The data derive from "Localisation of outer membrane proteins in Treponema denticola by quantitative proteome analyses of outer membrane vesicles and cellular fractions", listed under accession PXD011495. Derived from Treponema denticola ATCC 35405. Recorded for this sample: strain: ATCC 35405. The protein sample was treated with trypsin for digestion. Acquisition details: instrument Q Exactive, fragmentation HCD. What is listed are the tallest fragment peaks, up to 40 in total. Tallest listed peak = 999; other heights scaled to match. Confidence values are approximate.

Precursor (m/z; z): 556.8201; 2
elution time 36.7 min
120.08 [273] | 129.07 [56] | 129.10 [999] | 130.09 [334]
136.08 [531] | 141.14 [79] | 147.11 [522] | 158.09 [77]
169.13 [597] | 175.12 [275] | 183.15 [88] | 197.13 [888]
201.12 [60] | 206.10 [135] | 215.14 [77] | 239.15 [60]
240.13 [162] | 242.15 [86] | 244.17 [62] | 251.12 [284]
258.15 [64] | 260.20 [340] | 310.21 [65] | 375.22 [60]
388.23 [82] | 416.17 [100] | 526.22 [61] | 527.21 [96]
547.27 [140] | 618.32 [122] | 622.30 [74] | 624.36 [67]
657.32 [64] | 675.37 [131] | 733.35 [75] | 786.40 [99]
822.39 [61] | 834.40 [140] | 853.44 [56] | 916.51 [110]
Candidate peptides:
1. [Delta:H(2)C(2)]-VAIQKGDDIK (prob. 85%)
Monoisotopic mass: 1111.6237 Da
Explained intensity: 58%
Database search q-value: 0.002
Taxon: Treponema denticola
Measured neutral mass: 1111.626 Da
Residues the ladder does not order: V1-A2, G6-D7
Marked peaks: 147.11 is y1 | 260.20 is y2 | 375.22 is y3 | 547.27 is y5 | 675.37 is y6 | 916.51 is y8 | 197.13 is b2 | 310.21 is b3 | 853.44 is b8 | 129.10 is y1-H2O | 130.09 is y1-NH3 | 786.40 is y7-NH3 | 169.13 is a2 | 242.15 is internal IQ